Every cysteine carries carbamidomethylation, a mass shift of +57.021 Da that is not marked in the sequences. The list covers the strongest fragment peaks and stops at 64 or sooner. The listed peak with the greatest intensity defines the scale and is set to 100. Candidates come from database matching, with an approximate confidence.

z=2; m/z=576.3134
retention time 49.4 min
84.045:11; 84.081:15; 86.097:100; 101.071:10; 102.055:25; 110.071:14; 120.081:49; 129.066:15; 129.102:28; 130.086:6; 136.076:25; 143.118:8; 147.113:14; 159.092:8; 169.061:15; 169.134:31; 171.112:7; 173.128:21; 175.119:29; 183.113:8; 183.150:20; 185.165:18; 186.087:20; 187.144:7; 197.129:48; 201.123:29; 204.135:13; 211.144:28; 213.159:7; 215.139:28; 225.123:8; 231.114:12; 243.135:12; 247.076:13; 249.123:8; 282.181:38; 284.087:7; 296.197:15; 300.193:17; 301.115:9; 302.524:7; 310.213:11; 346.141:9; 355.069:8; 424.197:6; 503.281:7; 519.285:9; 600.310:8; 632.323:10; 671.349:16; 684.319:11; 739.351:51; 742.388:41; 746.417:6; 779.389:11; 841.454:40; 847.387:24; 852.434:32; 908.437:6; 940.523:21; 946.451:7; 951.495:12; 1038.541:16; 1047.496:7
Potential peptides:
  ISVLYGASWR, confident
Modified residues: none
Formula: C54H82N14O14
Monoisotopic mass: 1150.6135 Da
Precursor mass error: -1.1 ppm
Backbone bonds with an ion: 5 of 9
Source protein: Uncharacterized protein (FRAAL1164, Q0RRJ2)
Residues: 55-64
Measured neutral mass: 1150.612 Da
Order taken from the database: Y5-W9
Fragment annotation:
  86.10 imm. L/I
  739.35 y6+
  282.18 b3-H2O+
  852.43 y7+
  201.12 b2+
  175.12 y1+
  136.08 imm. Y
  173.13 a2+
  300.19 b3+
  1038.54 y9+
  951.50 y8+
  183.11 b2-H2O+
  159.09 imm. W

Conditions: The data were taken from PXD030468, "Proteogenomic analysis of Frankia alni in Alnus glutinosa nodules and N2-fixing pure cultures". The specimen is from Frankia alni. Pellets lysed in LDS buffer with bead-beating, short SDS-PAGE, single-band in-gel reduction, iodoacetamide alkylation and trypsin digestion. NanoLC C18 60 min gradient on a Q Exactive HF, Top20 data-dependent acquisition, spectral counting. Sample conditions: strain: ACN14a. Enzymatic digestion was performed using trypsin. Instrument | Q Exactive HF.